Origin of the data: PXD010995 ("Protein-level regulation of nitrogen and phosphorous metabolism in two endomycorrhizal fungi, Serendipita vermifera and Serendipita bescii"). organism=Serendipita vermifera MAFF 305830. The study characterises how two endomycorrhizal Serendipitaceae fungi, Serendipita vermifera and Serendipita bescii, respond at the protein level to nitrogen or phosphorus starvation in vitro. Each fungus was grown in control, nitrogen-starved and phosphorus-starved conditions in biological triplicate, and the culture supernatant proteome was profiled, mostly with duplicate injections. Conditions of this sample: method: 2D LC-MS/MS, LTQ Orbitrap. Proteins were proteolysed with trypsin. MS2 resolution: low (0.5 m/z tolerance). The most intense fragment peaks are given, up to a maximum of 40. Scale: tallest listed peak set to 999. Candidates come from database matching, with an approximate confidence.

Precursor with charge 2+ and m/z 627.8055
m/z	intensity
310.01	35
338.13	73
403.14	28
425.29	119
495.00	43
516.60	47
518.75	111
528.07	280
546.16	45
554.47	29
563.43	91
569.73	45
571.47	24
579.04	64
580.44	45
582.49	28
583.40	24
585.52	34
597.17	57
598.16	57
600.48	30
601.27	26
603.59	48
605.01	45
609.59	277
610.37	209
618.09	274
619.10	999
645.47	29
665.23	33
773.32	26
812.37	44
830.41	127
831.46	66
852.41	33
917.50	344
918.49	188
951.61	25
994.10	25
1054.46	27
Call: (+42.01)-SAHSGQELVER (near certain)
Modified residues: acetylation on the N-terminus | Calculated monoisotopic mass: 1253.6000 Da | Error: -2.9 ppm | Backbone bonds with an ion: 7 of 10 | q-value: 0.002 | Protein's organism: Serendipita vermifera
Explained peaks:
403.14  y3+
645.47  y5+
830.41  y7+
917.50  y8+
1054.46  y9+
528.07  y9++
563.43  y10++
338.13  b3+
425.29  b4+
852.41  b8+
951.61  b9+
812.37  y7-H2O+
518.75  y9-H2O++
619.10  p-H2O++
831.46  y7+ isotope
918.49  y8+ isotope